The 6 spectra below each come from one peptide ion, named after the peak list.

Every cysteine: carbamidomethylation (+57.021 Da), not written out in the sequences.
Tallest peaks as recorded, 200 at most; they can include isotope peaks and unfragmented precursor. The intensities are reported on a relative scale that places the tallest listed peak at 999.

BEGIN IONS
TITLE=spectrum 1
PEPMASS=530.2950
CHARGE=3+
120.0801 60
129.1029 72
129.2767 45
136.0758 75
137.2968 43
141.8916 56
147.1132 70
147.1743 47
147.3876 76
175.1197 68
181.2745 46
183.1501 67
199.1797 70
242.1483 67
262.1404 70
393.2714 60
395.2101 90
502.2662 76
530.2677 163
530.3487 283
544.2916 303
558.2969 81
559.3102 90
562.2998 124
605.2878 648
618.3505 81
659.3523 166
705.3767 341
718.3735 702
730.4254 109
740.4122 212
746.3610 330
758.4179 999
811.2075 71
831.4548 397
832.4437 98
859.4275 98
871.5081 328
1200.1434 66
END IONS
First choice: EIRYPVILSNQEK
Match probability: 0.99
Modified residues: none | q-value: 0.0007
Labelled peaks: 129.1029 is y1-H2O, 136.0758 is immonium Y, 147.1132 is y1, 544.2916 is b4-H2O, 562.2998 is b4, 605.2878 is y5, 659.3523 is b5, 718.3735 is y6, 730.4254 is y12²⁺, 740.4122 is b6-H2O, 758.4179 is b6, 831.4548 is y7, 871.5081 is b7

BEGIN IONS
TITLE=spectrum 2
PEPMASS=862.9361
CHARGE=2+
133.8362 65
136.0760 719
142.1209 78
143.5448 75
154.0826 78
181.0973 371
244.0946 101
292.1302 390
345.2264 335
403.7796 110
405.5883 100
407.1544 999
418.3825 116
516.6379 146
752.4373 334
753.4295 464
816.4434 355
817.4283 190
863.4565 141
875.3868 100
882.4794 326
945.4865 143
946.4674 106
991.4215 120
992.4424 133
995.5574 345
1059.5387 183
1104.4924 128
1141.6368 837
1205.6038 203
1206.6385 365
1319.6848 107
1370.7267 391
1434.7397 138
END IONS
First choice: YQDIFLEPM[+15.9949]LNGLR
Match probability: 0.90
Modified residues: oxidation on M9 | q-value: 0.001
Labelled peaks: 136.0760 is immonium Y, 292.1302 is b2, 345.2264 is y3, 407.1544 is b3, 816.4434 is y7, 945.4865 is y8, 1141.6368 is y10-CH4SO

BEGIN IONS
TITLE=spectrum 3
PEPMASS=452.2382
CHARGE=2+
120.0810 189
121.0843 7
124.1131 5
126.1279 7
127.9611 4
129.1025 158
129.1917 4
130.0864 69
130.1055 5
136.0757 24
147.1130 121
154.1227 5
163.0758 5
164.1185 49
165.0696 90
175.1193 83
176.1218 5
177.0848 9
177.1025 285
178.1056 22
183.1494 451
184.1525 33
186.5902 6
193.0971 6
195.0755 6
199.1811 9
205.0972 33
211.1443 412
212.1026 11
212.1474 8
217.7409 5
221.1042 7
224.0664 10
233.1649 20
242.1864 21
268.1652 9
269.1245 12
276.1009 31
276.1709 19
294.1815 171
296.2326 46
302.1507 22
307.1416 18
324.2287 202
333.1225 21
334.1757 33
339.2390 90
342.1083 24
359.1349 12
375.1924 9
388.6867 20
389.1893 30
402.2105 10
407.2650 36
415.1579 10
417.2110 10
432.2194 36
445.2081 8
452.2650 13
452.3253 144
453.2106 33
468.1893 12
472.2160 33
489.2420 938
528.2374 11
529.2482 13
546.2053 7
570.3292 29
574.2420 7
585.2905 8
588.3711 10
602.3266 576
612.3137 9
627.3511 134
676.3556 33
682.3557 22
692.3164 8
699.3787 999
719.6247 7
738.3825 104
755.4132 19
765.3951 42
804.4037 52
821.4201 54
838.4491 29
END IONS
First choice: GFPLGGAER
Match probability: 0.98
Modified residues: none | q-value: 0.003
Labelled peaks: 120.0810 is immonium F, 121.0843 is immonium F 13C, 175.1193 is y1, 176.1218 is y1 13C, 177.1025 is a2, 178.1056 is a2 13C, 183.1494 is internal-PL-CO, 184.1525 is internal-PL-CO 13C, 205.0972 is b2, 211.1443 is internal-PL, 212.1474 is internal-PL 13C, 268.1652 is internal-PLG, 302.1507 is b3, 432.2194 is y4, 472.2160 is y5-NH3, 489.2420 is y5, 602.3266 is y6, 682.3557 is y7-NH3, 699.3787 is y7

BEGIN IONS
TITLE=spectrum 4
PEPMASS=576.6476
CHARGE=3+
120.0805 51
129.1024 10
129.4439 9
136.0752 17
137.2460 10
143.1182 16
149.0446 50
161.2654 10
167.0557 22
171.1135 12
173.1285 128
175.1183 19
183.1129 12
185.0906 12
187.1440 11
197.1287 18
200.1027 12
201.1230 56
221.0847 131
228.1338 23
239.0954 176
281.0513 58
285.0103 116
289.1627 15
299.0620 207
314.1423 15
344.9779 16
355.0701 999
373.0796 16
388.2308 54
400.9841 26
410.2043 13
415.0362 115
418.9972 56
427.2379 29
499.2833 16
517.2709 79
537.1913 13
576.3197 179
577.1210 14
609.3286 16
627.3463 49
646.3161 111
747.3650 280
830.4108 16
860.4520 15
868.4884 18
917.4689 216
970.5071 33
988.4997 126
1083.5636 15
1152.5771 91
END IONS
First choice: TVLNAQIAGLTEEVNR
Match probability: 0.99
Modified residues: none | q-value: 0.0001
Labelled peaks: 173.1285 is a2, 175.1183 is y1, 183.1129 is b2-H2O, 201.1230 is b2, 289.1627 is y2, 388.2308 is y3, 499.2833 is b5, 517.2709 is y4, 609.3286 is b6-H2O, 627.3463 is b6, 646.3161 is y5, 747.3650 is y6, 860.4520 is y7, 868.4884 is b9, 917.4689 is y8, 970.5071 is y9-H2O, 988.4997 is y9

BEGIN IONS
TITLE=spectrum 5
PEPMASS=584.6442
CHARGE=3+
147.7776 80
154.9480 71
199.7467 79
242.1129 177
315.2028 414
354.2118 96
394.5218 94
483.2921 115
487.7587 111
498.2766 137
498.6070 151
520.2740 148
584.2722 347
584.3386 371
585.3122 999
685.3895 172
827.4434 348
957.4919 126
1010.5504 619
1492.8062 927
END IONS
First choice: ASTPAGKEPEVTTPAPAK
Match probability: 0.90
Modified residues: none | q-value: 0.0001
Labelled peaks: 242.1129 is b3-H2O, 315.2028 is y3, 354.2118 is internal-PAGK, 483.2921 is y5, 685.3895 is y7, 1010.5504 is y10, 1492.8062 is y15

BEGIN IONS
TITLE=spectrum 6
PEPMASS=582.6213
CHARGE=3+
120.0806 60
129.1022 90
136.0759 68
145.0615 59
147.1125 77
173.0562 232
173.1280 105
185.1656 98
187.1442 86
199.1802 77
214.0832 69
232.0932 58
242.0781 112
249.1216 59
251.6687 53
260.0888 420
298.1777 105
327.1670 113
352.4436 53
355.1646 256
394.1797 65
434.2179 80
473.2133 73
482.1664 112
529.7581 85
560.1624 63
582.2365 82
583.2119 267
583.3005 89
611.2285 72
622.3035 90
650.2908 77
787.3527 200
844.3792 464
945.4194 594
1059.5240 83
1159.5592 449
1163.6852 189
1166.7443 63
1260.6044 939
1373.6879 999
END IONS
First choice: DGSIITTLTGHTDCVR
Match probability: 0.99
Modified residues: only the fixed ones | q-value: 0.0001
Labelled peaks: 145.0615 is a2, 173.0562 is b2, 232.0932 is a3, 242.0781 is b3-H2O, 260.0888 is b3, 355.1646 is b4-H2O, 394.1797 is y6²⁺, 434.2179 is y3, 473.2133 is y8²⁺, 529.7581 is y9²⁺, 650.2908 is y5, 787.3527 is y6, 844.3792 is y7, 945.4194 is y8, 1159.5592 is y10, 1260.6044 is y11, 1373.6879 is y12

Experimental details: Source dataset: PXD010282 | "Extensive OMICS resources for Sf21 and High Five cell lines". Species listed for the study: Spodoptera frugiperda and Trichoplusia ni. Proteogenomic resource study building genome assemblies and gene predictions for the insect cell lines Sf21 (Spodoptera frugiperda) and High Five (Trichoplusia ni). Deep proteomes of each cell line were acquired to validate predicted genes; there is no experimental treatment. Proteolysis: trypsin. Where isotope peaks gave a fragment's charge, it was converted to its singly charged m/z.